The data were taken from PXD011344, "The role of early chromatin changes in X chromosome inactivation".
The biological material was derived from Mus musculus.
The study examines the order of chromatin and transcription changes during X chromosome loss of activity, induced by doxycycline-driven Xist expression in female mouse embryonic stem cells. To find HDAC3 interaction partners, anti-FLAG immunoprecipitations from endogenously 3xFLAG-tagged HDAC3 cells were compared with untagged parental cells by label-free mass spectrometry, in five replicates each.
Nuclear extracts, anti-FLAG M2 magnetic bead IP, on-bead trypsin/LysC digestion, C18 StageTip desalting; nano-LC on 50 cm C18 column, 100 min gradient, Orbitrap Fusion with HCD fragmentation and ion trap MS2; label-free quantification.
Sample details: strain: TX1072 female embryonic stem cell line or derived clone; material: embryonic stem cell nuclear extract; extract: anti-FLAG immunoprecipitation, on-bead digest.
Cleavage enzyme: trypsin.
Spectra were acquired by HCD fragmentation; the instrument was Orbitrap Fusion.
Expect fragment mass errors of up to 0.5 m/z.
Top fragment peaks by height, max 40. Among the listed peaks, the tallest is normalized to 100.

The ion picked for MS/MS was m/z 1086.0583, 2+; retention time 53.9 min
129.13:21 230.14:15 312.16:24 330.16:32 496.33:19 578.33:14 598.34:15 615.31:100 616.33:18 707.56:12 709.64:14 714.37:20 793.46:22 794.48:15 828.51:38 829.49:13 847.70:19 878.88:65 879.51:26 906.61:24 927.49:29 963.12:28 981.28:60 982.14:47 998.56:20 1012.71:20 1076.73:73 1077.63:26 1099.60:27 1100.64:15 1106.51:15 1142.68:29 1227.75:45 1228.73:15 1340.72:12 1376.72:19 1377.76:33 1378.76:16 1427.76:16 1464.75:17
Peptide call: NSQLTAESIQTAVNVPAANSR
Probability correct: 99%
Elemental formula: C89H151N29O34; Error: +1.9 ppm; Matched intensity: 46%; Backbone bonds with an ion: 8 of 20; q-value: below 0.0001; Protein's organism: Mus musculus
Peak identities: 312.16 b3-H2O, 330.16 b3, 598.34 b6-NH3 or y6-NH3, 615.31 y6 or b6, 714.37 y7, 828.51 y8, 829.49 y8 13C, 927.49 y9 or b9-NH3, 998.56 y10, 1076.73 parent-H2O^2+, 1099.60 y11, 1100.64 y11 13C, 1227.75 y12, 1228.73 y12 13C, 1340.72 y13, 1427.76 y14